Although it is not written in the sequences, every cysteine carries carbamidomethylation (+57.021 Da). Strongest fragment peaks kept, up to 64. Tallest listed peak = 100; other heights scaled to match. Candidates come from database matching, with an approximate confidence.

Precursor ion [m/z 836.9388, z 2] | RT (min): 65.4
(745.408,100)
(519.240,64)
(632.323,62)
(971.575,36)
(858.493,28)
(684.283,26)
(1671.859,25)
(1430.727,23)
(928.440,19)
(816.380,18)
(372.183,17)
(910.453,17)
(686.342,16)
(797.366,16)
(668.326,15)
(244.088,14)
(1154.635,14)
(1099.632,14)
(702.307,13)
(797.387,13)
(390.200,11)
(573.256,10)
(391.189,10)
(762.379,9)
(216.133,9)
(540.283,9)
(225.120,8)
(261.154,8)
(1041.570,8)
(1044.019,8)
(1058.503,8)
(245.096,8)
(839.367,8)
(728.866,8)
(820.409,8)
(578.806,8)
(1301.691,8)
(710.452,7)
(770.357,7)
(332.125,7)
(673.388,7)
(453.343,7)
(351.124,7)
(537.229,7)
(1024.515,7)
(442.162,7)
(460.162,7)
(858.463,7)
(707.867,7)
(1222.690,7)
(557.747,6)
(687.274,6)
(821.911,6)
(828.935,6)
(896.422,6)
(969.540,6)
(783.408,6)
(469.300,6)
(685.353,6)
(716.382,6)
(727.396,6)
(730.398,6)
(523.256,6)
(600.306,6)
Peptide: EIESDQLILIEENK
How sure: confident, 99%
Alternative assignments: nothing close
Theoretical neutral mass: 1671.8567 Da
Precursor error: +3.8 ppm
Share of listed intensity explained: 53%
Precursor neutral mass: 1671.863 Da
Stretches of unproven order: E1-I2, S4-D5, N13-K14
Peak assignments:
| m/z | ion |
|---|---|
| 225.120 | b2-18 |
| 261.154 | y2 |
| 390.200 | y3 |
| 453.343 | internal LILI |
| 469.300 | internal ILIE |
| 519.240 | y4 |
| 632.323 | y5 |
| 684.283 | b6-18 |
| 727.396 | y6-18 |
| 745.408 | y6 |
| 797.366 | b7-18 |
| 858.493 | y7 |
| 910.453 | b8-18 |
| 971.575 | y8 |
| 1024.515 | b9-17 |
| 1099.632 | y9 |
| 1154.635 | b10 |
| 1301.691 | y11 |
| 1430.727 | y12 |

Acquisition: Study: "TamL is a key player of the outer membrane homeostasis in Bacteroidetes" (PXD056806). Taxon: Flavobacterium johnsoniae. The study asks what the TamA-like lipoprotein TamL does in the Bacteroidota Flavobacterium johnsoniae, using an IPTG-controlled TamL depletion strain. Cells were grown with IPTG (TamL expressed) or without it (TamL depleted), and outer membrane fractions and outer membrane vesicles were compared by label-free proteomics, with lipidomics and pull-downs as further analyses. Experimental condition: medium: CYE medium. The proteins were cleaved with trypsin. MS instrument: timsTOF Pro.